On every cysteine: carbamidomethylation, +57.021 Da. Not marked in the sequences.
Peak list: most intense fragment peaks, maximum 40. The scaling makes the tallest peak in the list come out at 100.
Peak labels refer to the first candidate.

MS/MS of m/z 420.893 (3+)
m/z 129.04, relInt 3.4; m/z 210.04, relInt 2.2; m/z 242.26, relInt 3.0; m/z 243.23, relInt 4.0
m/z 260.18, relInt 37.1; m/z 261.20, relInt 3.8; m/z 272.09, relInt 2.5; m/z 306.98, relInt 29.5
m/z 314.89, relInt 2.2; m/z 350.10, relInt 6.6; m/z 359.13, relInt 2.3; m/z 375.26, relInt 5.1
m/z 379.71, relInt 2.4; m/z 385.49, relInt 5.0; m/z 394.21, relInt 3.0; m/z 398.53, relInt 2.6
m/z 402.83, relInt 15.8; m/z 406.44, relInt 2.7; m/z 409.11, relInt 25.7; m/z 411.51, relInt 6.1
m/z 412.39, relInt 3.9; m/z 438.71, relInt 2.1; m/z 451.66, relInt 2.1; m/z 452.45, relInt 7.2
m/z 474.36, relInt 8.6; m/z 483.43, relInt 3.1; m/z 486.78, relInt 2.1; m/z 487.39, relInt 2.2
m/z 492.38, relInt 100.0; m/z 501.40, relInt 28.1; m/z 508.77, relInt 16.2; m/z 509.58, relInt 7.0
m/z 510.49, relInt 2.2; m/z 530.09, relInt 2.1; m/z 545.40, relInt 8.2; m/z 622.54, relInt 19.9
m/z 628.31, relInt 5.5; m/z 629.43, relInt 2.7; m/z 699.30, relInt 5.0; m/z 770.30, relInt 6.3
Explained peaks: 260.18 -> y2; 375.26 -> y3; 474.36 -> y4; 545.40 -> y5; 486.78 -> y9^2+; 394.21 -> b7^2+; 501.40 -> b9^2+; 242.26 -> y2-18; 243.23 -> y2-17; 272.09 -> b2-17; 492.38 -> b9-18^2+
Candidates, best first:
- QCIKDAAVDLK, probability 0.99
PTMs: only the fixed ones
Calculated monoisotopic mass: 1259.6544 Da
Explained intensity: 50%
Cleavages seen: 5 of 10
Source protein: Heat shock 70 kDa protein, mitochondrial, putative (Tb06.4F7.750, Q585X3)
Protein positions: 342-352
Organism: Trypanosoma brucei
Observed mass: 1259.657 Da
Stretches of unproven order: Q1-C2, I3-A6, L10-K11

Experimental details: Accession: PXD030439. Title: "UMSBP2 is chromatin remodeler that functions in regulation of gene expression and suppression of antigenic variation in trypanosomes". Origin (species): Trypanosoma brucei. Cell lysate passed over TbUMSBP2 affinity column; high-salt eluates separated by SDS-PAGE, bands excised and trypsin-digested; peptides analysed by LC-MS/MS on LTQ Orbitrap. The protein sample was treated with trypsin for digestion. MS instrument: LTQ Orbitrap | fragmentation: CID. Expect fragment mass errors of up to 0.5 m/z.